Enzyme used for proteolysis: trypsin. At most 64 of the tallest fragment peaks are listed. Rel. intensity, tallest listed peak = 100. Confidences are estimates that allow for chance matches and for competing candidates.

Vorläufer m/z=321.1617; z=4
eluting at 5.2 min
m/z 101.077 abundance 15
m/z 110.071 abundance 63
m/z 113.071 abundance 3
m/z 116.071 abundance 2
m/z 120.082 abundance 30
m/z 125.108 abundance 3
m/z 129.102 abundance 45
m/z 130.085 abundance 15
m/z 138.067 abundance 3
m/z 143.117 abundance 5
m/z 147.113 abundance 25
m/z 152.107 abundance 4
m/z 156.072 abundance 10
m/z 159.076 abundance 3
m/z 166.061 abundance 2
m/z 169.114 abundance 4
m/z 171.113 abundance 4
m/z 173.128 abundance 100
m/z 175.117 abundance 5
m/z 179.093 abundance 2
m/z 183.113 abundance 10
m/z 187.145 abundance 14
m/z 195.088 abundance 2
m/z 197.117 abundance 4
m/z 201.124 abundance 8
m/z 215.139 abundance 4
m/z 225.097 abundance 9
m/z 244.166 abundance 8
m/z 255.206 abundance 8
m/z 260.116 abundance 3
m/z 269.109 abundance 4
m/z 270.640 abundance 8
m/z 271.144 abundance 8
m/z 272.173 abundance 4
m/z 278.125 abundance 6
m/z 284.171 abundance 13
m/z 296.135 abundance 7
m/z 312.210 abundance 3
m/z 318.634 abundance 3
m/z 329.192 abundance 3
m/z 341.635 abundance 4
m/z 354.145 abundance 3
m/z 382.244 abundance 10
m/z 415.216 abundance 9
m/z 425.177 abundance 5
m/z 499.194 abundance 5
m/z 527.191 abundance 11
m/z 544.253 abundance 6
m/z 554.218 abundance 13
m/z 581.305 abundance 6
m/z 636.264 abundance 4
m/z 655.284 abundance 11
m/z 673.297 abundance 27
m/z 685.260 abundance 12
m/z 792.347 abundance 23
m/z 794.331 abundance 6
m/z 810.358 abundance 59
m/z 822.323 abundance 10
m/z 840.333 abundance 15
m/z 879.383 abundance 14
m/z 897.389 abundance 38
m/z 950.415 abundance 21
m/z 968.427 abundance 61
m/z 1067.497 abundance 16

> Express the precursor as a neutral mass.
It comes to 1280.618 Da, via (m/z − 1.00728) × 4.

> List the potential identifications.
  LTVASHEEMHK [99%]

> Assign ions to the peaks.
{"y1 +K": 147.113, "y2 +H": 284.171, "y3 +M": 415.216, "y4 +E": 544.253, "y5 +E": 673.297, "y6 +H": 810.358, "y7 +S": 897.389, "y8 +A": 968.427, "y9 +V": 1067.497, "b2 +LT": 215.139, "y1-H2O": 129.102, "y1-NH3": 130.085, "y5-H2O": 655.284, "y6-H2O": 792.347, "y7-H2O": 879.383, "y8-H2O": 950.415, "a2": 187.145, "int(VA-CO)": 143.117, "int(AS)": 159.076, "int(VA)": 171.113, "int(TV-CO)": 173.128, "int(TV-H2O)": 183.113, "int(TV)": 201.124, "int(SH)": 225.097, "int(MH)": 269.109, "int(ASH-H2O)": 278.125, "int(ASH)": 296.135, "int(ASHE)": 425.177, "int(HEEM)": 527.191, "imm H": 110.071}